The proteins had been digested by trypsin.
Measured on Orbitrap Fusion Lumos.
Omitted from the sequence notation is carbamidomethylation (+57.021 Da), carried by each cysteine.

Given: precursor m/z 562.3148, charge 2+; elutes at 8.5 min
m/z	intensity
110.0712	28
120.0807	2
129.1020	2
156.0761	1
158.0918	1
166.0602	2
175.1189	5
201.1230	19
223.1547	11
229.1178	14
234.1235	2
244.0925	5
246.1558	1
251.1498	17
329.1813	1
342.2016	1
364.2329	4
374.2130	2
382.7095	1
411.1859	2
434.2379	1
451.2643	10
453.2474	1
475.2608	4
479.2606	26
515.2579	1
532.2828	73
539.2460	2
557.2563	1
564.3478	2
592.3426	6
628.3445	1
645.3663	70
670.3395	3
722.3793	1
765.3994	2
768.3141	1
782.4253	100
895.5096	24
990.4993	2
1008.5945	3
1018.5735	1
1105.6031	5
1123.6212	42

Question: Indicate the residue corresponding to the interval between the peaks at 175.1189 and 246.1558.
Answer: gap=71.0369; residue=alanine (A); residue mass=71.0371

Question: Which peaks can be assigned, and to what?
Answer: 175.1189 y1 +R, 246.1558 y2 +A, 374.2130 y3 +Q, 475.2608 y4 +T, 532.2828 y5 +G, 645.3663 y6 +I, 782.4253 y7 +H, 895.5096 y8 +L, 1008.5945 y9 +L, 229.1178 b2 +DL, 342.2016 b3 +L, 479.2606 b4 +H, 592.3426 b5 +I, 158.0918 y1-NH3, 515.2579 y5-NH3, 628.3445 y6-NH3, 765.3994 y7-NH3, 382.7095 y7-H2O++, 201.1230 a2, 451.2643 a4, 564.3478 a5, 1123.6212 parent, 223.1547 int. LH-CO, 251.1498 int. LH, 364.2329 int. LLH, 110.0712 imm(H)

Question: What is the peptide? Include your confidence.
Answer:
  DLLHIGTQAR: 0.99

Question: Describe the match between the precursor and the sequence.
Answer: The computed m/z is 562.3146; the error is therefore +0.4 ppm.